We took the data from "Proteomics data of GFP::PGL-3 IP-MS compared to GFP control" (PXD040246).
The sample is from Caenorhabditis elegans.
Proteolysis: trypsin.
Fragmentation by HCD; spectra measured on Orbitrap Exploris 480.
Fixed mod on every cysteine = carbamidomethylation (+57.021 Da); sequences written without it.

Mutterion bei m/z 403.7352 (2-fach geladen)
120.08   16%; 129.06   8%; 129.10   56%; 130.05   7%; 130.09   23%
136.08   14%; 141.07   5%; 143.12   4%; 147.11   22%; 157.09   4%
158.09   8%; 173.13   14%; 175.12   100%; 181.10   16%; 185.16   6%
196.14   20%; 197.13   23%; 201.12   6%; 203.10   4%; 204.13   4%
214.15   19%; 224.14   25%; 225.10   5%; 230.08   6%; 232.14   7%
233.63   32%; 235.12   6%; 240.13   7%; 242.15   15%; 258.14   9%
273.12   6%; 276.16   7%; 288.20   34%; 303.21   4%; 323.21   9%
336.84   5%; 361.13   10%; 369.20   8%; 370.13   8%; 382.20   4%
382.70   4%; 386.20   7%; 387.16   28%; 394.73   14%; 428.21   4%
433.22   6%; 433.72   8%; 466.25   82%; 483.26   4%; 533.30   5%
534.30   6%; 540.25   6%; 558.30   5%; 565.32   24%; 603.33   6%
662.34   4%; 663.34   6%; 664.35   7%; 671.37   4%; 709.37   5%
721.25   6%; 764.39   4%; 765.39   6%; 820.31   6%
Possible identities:
- QLVPHGR 0.99
Calculated monoisotopic mass: 805.4559 Da
Error: -0.0 ppm
Backbone bonds with an ion: 5 of 6
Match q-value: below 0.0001
Observed mass: 805.456 Da
Fragment assignments:
120.08   16% [n/a]; 129.06   8% [n/a]; 129.10   56% [n/a]; 130.05   7% [n/a]; 130.09   23% [n/a]
136.08   14% [n/a]; 141.07   5% [n/a]; 143.12   4% [n/a]; 147.11   22% [n/a]; 157.09   4% [n/a]
158.09   8% [y1-NH3]; 173.13   14% [n/a]; 175.12   100% [y1]; 181.10   16% [n/a]; 185.16   6% [n/a]
196.14   20% [n/a]; 197.13   23% [internal VP]; 201.12   6% [n/a]; 203.10   4% [n/a]; 204.13   4% [n/a]
214.15   19% [a2]; 224.14   25% [b2-H2O]; 225.10   5% [n/a]; 230.08   6% [n/a]; 232.14   7% [y2]
233.63   32% [y4 2+]; 235.12   6% [internal PH]; 240.13   7% [n/a]; 242.15   15% [b2]; 258.14   9% [n/a]
273.12   6% [n/a]; 276.16   7% [n/a]; 288.20   34% [n/a]; 303.21   4% [n/a]; 323.21   9% [b3-H2O]
336.84   5% [n/a]; 361.13   10% [n/a]; 369.20   8% [y3]; 370.13   8% [n/a]; 382.20   4% [n/a]
382.70   4% [n/a]; 386.20   7% [n/a]; 387.16   28% [n/a]; 394.73   14% [p-H2O 2+]; 428.21   4% [n/a]
433.22   6% [n/a]; 433.72   8% [n/a]; 466.25   82% [y4]; 483.26   4% [n/a]; 533.30   5% [n/a]
534.30   6% [n/a]; 540.25   6% [n/a]; 558.30   5% [b5-NH3]; 565.32   24% [y5]; 603.33   6% [n/a]
662.34   4% [n/a]; 663.34   6% [n/a]; 664.35   7% [n/a]; 671.37   4% [n/a]; 709.37   5% [n/a]
721.25   6% [n/a]; 764.39   4% [n/a]; 765.39   6% [n/a]; 820.31   6% [n/a]